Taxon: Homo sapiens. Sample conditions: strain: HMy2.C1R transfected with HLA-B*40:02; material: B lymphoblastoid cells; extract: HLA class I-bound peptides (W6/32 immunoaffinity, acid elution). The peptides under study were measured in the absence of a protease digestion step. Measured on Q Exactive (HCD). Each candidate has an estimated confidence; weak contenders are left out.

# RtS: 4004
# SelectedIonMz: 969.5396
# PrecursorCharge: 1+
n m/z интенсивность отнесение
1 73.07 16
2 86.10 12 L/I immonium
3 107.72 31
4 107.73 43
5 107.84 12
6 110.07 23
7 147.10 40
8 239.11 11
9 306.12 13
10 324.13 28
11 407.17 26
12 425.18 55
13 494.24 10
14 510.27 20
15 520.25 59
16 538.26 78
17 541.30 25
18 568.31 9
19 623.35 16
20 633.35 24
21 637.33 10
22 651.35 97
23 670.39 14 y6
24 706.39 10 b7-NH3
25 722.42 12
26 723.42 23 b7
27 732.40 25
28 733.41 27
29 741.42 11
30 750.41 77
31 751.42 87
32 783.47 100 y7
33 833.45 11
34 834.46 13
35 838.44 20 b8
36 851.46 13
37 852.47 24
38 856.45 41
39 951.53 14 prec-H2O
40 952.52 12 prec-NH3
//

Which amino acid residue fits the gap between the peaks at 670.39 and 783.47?
For a gap of 113.08, the match is leucine or isoleucine (L/I), with residue mass 113.08.

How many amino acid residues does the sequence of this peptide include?
9 residues long.

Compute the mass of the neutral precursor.
Neutral mass = 1 × (m/z − 1.00728) = 968.532 Da.

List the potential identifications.
GELPAVRDL
Estimated probability: 95%

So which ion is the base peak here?
The peak at m/z 783.47 belongs to y7, i.e. the last 7 residues (LPAVRDL), charge 1+.